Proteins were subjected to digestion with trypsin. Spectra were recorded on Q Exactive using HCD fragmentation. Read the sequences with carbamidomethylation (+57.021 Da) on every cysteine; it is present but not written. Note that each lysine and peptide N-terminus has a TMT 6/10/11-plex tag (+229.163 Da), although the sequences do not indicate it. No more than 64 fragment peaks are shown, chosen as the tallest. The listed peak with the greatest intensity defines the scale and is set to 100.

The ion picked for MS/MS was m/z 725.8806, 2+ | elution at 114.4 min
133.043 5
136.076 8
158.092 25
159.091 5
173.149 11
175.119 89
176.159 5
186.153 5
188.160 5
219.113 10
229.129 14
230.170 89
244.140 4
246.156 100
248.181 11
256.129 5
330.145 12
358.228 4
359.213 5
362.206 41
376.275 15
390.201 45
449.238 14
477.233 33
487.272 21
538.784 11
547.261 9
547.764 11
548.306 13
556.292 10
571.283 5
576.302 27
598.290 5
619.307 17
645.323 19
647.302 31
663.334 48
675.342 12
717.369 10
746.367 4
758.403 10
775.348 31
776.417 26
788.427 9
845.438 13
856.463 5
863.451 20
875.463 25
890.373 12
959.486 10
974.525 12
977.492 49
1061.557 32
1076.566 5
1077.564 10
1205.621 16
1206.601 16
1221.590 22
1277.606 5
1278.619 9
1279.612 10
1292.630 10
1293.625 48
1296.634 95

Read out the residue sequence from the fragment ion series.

Precursor record: m/z 725.8806 | charge 2+ | neutral mass 1449.747 Da.

y ions, from the C-terminus, starting at water plus a proton (19.018):
y1 175.119: +156.101 = R
y2 246.156: +71.037 = A
y 675.342: +429.186 = an unread stretch
y 788.427: +113.085 = L/I
y 875.463: +87.036 = S
y 974.525: +99.062 = V
y 1061.557: +87.032 = S
Last y -> MH+ (whole peptide): 389.20 = C(+57.02) with the terminal +229.16

Series: b; read from: N-terminus; start: a proton (1.007):
b1 390.201: +389.194 = C(+57.02) with the terminal +229.16
b2 477.233: +87.032 = S
b3 576.302: +99.069 = V
b4 663.334: +87.032 = S
b5 776.417: +113.083 = L/I
b6 863.451: +87.034 = S
b7 977.492: +114.041 = N
b8 1076.566: +99.074 = V
What remains between the final b ion and the whole peptide (MH+, less water)? 356.18 = an unread stretch

b 1076.566 plus y 246.156 differs from the neutral mass plus two protons by 129.04 = E

Assigned peptide CSVSLSNVEAR, theoretical mass 1449.745 Da. Caveat: nothing in these steps tells L from I.

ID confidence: very high
What each peak is: 175.119 y1, 246.156 y2, 675.342 y6, 788.427 y7, 875.463 y8, 974.525 y9, 1061.557 y10, 390.201 b1, 477.233 b2, 576.302 b3, 663.334 b4, 776.417 b5, 863.451 b6, 977.492 b7, 1076.566 b8, 158.092 y1-NH3, 229.129 y2-NH3, 571.283 y5-NH3, 645.323 b4-H2O, 758.403 b5-H2O, 845.438 b6-H2O, 959.486 b7-H2O, 362.206 a1, 449.238 a2, 548.306 a3, 717.369 precursor-NH3^2, 133.043 C(cam) immonium, 230.170 intact tag